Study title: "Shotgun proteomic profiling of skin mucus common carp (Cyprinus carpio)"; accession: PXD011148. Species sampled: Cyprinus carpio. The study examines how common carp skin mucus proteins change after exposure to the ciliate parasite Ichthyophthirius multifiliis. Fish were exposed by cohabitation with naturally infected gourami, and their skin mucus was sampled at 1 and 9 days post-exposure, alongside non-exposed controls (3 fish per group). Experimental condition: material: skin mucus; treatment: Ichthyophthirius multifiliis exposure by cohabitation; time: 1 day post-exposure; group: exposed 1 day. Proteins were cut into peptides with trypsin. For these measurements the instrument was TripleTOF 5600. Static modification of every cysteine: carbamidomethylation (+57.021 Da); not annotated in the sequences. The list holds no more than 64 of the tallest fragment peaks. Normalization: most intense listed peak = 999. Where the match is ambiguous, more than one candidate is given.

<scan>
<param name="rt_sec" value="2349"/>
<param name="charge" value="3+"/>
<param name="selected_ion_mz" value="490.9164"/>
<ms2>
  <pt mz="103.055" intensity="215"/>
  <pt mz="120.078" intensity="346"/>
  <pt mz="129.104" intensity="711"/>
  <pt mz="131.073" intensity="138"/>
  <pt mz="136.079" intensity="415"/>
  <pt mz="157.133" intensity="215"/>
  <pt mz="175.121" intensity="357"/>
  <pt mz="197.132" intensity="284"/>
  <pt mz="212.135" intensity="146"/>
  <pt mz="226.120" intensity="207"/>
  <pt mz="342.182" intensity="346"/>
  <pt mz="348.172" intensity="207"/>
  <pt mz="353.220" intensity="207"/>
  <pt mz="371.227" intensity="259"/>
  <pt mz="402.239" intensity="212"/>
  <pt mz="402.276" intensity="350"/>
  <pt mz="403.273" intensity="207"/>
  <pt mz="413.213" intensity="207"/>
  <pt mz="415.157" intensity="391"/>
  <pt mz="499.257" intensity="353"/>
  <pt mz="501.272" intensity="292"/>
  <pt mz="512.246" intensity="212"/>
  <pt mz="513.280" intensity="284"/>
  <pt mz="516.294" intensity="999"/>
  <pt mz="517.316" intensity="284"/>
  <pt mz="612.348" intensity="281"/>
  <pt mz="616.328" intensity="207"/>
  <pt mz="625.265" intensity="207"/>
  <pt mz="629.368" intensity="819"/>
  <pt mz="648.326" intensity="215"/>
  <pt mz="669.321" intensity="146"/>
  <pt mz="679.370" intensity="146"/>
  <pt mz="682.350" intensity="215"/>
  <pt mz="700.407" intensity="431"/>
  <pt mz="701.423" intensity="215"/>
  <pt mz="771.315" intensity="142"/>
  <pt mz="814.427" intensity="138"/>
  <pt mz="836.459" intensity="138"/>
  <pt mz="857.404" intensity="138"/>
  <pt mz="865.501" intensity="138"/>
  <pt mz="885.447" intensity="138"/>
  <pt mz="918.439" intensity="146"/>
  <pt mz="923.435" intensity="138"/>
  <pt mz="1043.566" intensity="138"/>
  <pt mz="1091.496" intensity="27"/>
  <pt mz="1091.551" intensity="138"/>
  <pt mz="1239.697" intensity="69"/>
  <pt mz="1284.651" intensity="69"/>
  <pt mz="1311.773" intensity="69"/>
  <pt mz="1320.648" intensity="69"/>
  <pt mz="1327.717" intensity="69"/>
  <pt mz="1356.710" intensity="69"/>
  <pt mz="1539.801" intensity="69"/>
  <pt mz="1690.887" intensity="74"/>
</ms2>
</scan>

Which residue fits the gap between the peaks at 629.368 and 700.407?
The gap is 71.039, which matches alanine (A), residue mass 71.037.

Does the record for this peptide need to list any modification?
None to report.

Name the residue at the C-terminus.
Residue: arginine (R).

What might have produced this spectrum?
{"NNADLNEAINNIR": 0.99}

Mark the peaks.
516.294 y4; 629.368 y5; 700.407 y6; 415.157 b4; 175.121 y1; 499.257 y4-17; 612.348 y5-17; 402.239 y3; 413.213 int AINN; 625.265 b6-17; 771.315 b7; 1356.710 y12

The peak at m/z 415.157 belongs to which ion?
m/z 415.157 = b4; the first 4 residues (NNAD), charge 1+.

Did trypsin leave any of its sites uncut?
Zero.

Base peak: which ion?
You are looking at y4 at m/z 516.294, which corresponds to the last 4 residues (NNIR), charge 1+.

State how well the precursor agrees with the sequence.
The theoretical value, m/z 490.9147, yields a relative error of +3.5 ppm.